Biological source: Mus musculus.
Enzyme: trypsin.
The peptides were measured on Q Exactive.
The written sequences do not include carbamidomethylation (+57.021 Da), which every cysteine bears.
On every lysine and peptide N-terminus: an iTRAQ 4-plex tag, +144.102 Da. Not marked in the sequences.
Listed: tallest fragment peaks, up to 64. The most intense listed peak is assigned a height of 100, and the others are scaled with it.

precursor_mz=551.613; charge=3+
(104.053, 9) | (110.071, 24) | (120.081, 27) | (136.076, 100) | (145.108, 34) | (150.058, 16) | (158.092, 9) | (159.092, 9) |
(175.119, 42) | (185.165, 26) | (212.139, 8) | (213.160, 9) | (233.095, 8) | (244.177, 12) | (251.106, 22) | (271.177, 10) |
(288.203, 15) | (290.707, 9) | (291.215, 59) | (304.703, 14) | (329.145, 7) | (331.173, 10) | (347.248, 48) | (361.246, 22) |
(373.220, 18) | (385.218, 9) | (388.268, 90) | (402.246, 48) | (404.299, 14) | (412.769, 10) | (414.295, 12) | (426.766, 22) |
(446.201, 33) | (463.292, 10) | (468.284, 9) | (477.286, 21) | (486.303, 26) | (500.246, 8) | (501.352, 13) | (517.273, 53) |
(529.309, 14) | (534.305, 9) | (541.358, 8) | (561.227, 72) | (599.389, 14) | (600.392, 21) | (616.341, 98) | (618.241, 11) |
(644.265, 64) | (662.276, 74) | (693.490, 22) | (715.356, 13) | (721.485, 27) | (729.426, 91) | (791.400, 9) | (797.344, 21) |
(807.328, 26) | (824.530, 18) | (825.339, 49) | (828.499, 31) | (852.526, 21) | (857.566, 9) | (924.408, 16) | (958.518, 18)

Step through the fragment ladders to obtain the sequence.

The precursor ion at m/z 551.613 carries charge 3+, so its neutral mass is 1651.817 Da.

y ladder, read from the C-terminal end, beginning with water plus a proton (19.018):
y1 175.119: +156.101 = R
y2 288.203: +113.084 = L/I
y3 402.246: +114.043 = N
y4 517.273: +115.027 = D
y5 616.341: +99.068 = V
y6 729.426: +113.085 = L/I
y7 828.499: +99.073 = V
Between the last y ion and the whole peptide (MH+): 824.33 = an unassigned stretch

The b ladder begins at 1.007 (a proton) and is read from the N-terminus:
b ion 331.173: +330.166 = perhaps W, or A + D, or E + G, after taking off the terminal +144.10 (order unknown)
b ion 446.201: +115.028 = D
b ion 561.227: +115.026 = D
b ion 662.276: +101.049 = T
b ion 825.339: +163.063 = Y
b ion 924.408: +99.069 = V

These singly charged ions give only part of the sequence: <gap 330.166>DDTYVLVDNLR. Each L may be isoleucine.

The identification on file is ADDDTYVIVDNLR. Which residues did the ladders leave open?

(+144.10)-AD accounts for the 330.166 gap (calc. 330.166).
Whole peptide: calculated 1651.818 Da, measured 1651.817.

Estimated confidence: very high
Peak assignments:
m/z 136.076: imm(Y)
m/z 616.341: y5
m/z 729.426: y6
m/z 662.276: b5
m/z 561.227: b4
m/z 644.265: b5-H2O
m/z 517.273: y4
m/z 825.339: b6
m/z 402.246: y3
m/z 175.119: y1
m/z 145.108: intact tag
m/z 446.201: b3
m/z 828.499: y7
m/z 185.165: int(VI-CO)
m/z 807.328: b6-H2O
m/z 797.344: a6
m/z 924.408: b7
m/z 288.203: y2
m/z 331.173: b2
m/z 271.177: y2-NH3
m/z 158.092: y1-NH3
m/z 213.160: int(VI)
m/z 385.218: y3-NH3
m/z 500.246: y4-NH3
m/z 329.145: int(VDN)